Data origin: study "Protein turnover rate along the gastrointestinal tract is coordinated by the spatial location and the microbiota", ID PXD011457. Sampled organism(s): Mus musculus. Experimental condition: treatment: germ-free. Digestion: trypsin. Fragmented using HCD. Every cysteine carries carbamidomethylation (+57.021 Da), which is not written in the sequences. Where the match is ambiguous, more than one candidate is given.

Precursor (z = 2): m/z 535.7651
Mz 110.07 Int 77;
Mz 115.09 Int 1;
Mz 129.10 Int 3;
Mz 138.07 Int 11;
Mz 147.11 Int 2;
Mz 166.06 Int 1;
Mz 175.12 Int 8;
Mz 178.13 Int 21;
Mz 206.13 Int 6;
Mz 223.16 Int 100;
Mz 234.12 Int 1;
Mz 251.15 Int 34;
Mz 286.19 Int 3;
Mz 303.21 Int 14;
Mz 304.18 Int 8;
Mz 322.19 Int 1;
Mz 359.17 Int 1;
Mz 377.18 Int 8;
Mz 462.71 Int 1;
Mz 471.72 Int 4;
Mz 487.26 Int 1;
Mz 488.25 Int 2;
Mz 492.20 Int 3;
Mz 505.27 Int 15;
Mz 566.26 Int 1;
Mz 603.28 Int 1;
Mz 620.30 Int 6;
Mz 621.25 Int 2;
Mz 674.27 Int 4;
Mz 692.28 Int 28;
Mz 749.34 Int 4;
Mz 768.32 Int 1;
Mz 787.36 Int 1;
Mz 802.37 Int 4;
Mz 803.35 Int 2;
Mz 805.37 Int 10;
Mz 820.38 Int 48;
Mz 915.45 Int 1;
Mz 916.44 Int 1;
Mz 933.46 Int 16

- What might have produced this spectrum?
  * HIAEDSDRK | 99%

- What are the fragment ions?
  147.11 y1 +K, 303.21 y2 +R, 505.27 y4 +SD, 620.30 y5 +D, 749.34 y6 +E, 820.38 y7 +A, 933.46 y8 +I, 251.15 b2 +HI, 322.19 b3 +A, 566.26 b5 +ED, 768.32 b7 +SD, 462.71 b8^2+ +R, 129.10 y1-18, 286.19 y2-17, 487.26 y4-18, 488.25 y4-17, 603.28 y5-17, 802.37 y7-18, 803.35 y7-17, 915.45 y8-18, 916.44 y8-17, 304.18 b3-18, 223.16 a2, 359.17 int(SDR), 110.07 immonium H

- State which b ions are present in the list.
  b2, b3, b5, b7 and b8.

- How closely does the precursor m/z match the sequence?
  Calc. m/z 535.7649, error +0.4 ppm.